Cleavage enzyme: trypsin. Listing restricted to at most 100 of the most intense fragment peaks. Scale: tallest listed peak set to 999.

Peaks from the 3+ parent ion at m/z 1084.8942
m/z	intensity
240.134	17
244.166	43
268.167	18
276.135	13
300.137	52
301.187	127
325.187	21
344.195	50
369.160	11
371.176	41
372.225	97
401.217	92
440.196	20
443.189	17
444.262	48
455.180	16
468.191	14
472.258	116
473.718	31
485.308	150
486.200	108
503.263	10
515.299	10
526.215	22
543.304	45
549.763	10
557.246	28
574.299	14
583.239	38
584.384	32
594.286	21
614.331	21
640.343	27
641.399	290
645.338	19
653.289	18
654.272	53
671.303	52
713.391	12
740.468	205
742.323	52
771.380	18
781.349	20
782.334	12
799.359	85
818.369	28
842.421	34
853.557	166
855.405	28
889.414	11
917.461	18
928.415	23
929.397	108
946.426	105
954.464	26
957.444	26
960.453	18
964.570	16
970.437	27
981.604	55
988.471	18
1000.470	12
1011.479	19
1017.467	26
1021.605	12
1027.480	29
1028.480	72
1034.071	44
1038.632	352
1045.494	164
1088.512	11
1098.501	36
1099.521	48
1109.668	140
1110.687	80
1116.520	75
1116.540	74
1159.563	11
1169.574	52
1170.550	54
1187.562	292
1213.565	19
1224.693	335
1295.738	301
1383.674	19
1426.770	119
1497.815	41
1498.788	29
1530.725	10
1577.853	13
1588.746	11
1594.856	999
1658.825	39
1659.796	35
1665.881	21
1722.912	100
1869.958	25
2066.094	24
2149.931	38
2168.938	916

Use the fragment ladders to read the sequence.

The precursor appears at m/z 1084.8942 with charge 3+; its neutral mass is 3251.661 Da.

y series | from C-terminus | start H2O + H+ (19.018):
y2 244.166: +225.148 = a gap that could be K + P
y3 301.187: +57.021 = G
y4 372.225: +71.038 = A
y5 485.308: +113.083 = L/I
y6 584.384: +99.076 = V
y7 641.399: +57.015 = G
y8 740.468: +99.069 = V
y9 853.557: +113.089 = L/I
y10 981.604: +128.047 = Q
y11 1038.632: +57.028 = G
y12 1109.668: +71.036 = A
y13 1224.693: +115.025 = D
y14 1295.738: +71.045 = A
y15 1426.770: +131.032 = M
y16 1497.815: +71.045 = A
y17 1594.856: +97.041 = P
y18 1665.881: +71.025 = A
y19 1722.912: +57.031 = G
y ion 2066.094: +343.182 = an open gap
Whole peptide (MH+) minus the last y ion: 1186.57 = an open gap

Start at 1.007 (a proton) and follow the b series from the N-terminus:
b ion 671.303: +670.296 = an open gap
b ion 799.359: +128.056 = Q
b ion 946.426: +147.067 = F
b ion 1045.494: +99.068 = V
b ion 1116.540: +71.046 = A
b ion 1187.562: +71.022 = A
b ion 1383.674: +196.112 = a gap that could be P + V

b 1383.674 plus y 1722.912 differs from the neutral mass plus two protons by 147.09 = F

Reading, N- to C-terminus: [670.296]QFVAA[196.112]FGAPAMADAGQLVGVLAG[225.148] (unresolved stretches are given as masses). L is written for L/I.

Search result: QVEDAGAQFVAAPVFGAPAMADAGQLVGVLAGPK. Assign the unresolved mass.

670.296 Da is QVEDAGA, whose residues add up to 670.292.
196.112 Da is PV, whose residues add up to 196.121.
225.148 Da is PK, whose residues add up to 225.148.
Its calculated mass is 3251.665 Da, and the precursor gives 3251.661.

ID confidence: near certain, 99%
What each peak is:
240.134	int(AAP)
244.166	y2
268.167	int(APV)
276.135	int(QF)
300.137	int(PAM)
301.187	y3
344.195	int(PVF)
371.176	int(APAM)
372.225	y4
401.217	int(PVFG)
455.180	b4-17
472.258	int(PVFGA)
485.308	y5
486.200	int(PAMAD)
526.215	b5-17
583.239	b6-17
584.384	y6
641.399	y7
653.289	b7-18
654.272	b7-17
671.303	b7
740.468	y8
781.349	b8-18
782.334	b8-17
799.359	b8
853.557	y9
928.415	b9-18
929.397	b9-17
946.426	b9
964.570	y10-17
981.604	y10
1021.605	y11-17
1027.480	b10-18
1028.480	b10-17
1038.632	y11
1045.494	b10
1098.501	b11-18
1099.521	b11-17
1109.668	y12
1116.540	b11
1169.574	b12-18
1170.550	b12-17
1187.562	b12
1224.693	y13
1295.738	y14
1383.674	b14
1426.770	y15
1497.815	y16
1577.853	y17-17
1594.856	y17
1658.825	b17
1665.881	y18
1722.912	y19
1869.958	y20
2066.094	y22